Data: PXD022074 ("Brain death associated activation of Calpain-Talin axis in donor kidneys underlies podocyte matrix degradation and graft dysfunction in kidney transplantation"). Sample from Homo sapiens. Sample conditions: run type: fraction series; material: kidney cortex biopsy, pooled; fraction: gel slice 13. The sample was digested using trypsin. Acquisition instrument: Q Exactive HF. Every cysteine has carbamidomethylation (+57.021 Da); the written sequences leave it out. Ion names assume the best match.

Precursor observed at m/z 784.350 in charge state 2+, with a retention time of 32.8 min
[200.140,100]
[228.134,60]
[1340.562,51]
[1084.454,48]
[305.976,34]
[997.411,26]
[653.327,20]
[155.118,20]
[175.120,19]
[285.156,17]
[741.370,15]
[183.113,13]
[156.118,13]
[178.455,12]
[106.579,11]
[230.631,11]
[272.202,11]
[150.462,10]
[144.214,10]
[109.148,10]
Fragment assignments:
m/z 175.120: y1 +R
m/z 653.327: y5
m/z 997.411: y8 +NDD
m/z 1084.454: y9 +S
m/z 1340.562: y12 +GAQ
m/z 228.134: b2 +NI
m/z 285.156: b3 +G
m/z 200.140: a2
Interpretation: NIGAQSNDDSEYVR (90%)
Modified residues: none; Formula: C63H98N20O27; Calculated mass: 1566.6910 Da; Bond coverage: 6 of 13; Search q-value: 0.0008; Protein: Cytochrome P450 4V2 (CYP4V2, Q6ZWL3); Protein positions: 208-221; Observed mass: 1566.685 Da; Order taken from the database: N1-I2, A4-Q5, N7-D9, S10-V13